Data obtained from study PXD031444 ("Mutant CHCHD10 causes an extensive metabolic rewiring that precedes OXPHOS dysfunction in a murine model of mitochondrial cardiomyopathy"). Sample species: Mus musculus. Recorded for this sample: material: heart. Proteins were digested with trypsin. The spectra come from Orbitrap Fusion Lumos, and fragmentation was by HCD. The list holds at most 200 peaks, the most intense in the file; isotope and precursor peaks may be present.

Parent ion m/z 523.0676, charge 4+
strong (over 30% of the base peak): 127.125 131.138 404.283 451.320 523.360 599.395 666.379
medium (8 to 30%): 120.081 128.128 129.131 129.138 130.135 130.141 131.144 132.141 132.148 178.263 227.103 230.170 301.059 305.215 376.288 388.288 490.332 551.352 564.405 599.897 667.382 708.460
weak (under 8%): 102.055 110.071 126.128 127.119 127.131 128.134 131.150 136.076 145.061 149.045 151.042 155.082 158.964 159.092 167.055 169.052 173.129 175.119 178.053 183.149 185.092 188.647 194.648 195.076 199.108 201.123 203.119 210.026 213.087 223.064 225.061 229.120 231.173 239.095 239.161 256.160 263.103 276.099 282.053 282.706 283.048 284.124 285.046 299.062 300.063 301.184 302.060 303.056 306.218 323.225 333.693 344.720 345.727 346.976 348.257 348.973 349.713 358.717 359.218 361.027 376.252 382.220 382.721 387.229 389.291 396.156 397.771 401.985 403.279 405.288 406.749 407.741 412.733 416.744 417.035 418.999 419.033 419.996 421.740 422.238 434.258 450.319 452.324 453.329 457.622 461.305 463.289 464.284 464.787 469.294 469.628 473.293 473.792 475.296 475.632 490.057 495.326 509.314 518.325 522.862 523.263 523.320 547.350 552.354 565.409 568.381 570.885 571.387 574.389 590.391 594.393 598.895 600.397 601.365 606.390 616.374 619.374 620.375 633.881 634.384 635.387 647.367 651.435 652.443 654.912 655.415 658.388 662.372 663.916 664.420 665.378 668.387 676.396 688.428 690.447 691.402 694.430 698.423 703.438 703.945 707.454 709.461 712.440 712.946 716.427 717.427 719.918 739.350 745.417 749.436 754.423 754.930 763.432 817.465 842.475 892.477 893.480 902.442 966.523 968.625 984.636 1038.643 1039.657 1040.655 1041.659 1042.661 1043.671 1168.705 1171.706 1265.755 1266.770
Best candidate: (tmtpro)-VFDPEGK(tmtpro)GSLK(tmtpro) - 0.99
Error: +0.6 ppm
Bonds covered: 10 of 10
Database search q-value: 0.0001
Protein match: Myosin regulatory light chain 2, ventricular/cardiac muscle isoform (Myl2, P51667)
Ion assignments:
- y1+, 451.320
- y2+, 564.405
- y2++, 282.706
- y3+, 651.435
- y4+, 708.460
- y5++, 570.885
- y6++, 599.395
- y7++, 663.916
- y8++, 712.440
- y8+++, 475.296
- b1+, 404.283
- b2+, 551.352
- b3+, 666.379
- b4+, 763.432
- b5+, 892.477
- b7++, 691.402
- b8++, 719.918
- y4-H2O+, 690.447
- y6-H2O++, 590.391
- y7-H2O++, 654.912
- y8-H2O++, 703.438
- b4-H2O+, 745.417
- b9-H2O++, 754.423
- a1+, 376.288
- GS internal, 145.061
- SL-CO internal, 173.129
- DP-CO internal, 185.092
- PE-CO internal, 199.108
- SL internal, 201.123
- DP internal, 213.087
- PE internal, 227.103
- FD internal, 263.103
- PEG internal, 284.124
- GK(tmtpro) internal, 490.332
- GK(tmtpro)G internal, 547.350
- EGK(tmtpro)-H2O internal, 601.365
- EGK(tmtpro) internal, 619.374
- GK(tmtpro)GS internal, 634.384
- EGK(tmtpro)G internal, 676.396
- PEGK(tmtpro) internal, 716.427
- E immonium, 102.055
- F immonium, 120.081
- cleaved tag, 305.215
- reporter ion, 126.128
- reporter ion, 127.119
- reporter ion, 127.125
- reporter ion, 127.131
- reporter ion, 128.128
- reporter ion, 128.134
- reporter ion, 129.131
- reporter ion, 129.138
- reporter ion, 130.135
- reporter ion, 130.141
- reporter ion, 131.138
- reporter ion, 131.144
- reporter ion, 131.150
- reporter ion, 132.141
- reporter ion, 132.148
- cleaved tag isotope, 306.218
- b1+ isotope, 405.288
- y1+ isotope, 452.324
- y1+ 2nd isotope, 453.329
- y8+++ isotope, 475.632
- b2+ isotope, 552.354
- y2+ isotope, 565.409
- y5++ isotope, 571.387
- y6++ isotope, 599.897
- y6++ 2nd isotope, 600.397
- EGK(tmtpro) internal isotope, 620.375
- GK(tmtpro)GS internal isotope, 635.387
- y3+ isotope, 652.443
- y7-H2O++ isotope, 655.415
- y7++ isotope, 664.420
- b3+ isotope, 667.382
- b3+ 2nd isotope, 668.387
- y8-H2O++ isotope, 703.945
- y4+ isotope, 709.461
- y8++ isotope, 712.946
- PEGK(tmtpro) internal isotope, 717.427
- b9-H2O++ isotope, 754.930
- b5+ isotope, 893.480